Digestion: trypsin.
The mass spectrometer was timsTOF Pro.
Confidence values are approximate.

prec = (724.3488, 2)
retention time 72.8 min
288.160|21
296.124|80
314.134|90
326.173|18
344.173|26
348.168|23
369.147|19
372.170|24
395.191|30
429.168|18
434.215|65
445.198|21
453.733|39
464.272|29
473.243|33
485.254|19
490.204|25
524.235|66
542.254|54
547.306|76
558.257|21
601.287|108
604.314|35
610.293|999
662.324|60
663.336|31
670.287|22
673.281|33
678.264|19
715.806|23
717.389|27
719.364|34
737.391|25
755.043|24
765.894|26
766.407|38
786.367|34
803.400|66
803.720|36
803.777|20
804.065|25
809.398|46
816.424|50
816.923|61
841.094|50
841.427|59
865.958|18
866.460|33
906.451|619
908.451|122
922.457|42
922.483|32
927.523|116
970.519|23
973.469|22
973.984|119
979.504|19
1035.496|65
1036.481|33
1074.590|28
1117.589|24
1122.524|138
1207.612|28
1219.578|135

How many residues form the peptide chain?
12 residues.

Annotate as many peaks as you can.
- 434.22: y3
- 547.31: y4
- 662.32: y5
- 809.40: y6
- 906.45: y7
- 453.73: y7++
- 1035.50: y8
- 1122.52: y9
- 1219.58: y10
- 610.29: y10++
- 326.17: b3
- 542.25: b5
- 786.37: b7
- 601.29: y10-H2O++
- 395.19: b4-H2O
- 524.24: b5-H2O
- 296.12: internal-PSE-H2O
- 314.13: internal-PSE
- 473.24: internal-PFDI
- 558.26: internal-PSEPF
- 673.28: internal-PSEPFD

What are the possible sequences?
DLPSEPFDIVC(cam)R
Assignment confidence: 99%
Competing matches: none in contention

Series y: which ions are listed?
y3, y4, y5, y6, y7, y8, y9 and y10.

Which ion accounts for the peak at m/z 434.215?
m/z 434.215 = y3; the last 3 residues (VCR), charge 1+.

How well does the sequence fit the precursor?
We calculate m/z 724.3479, so the error is +1.2 ppm.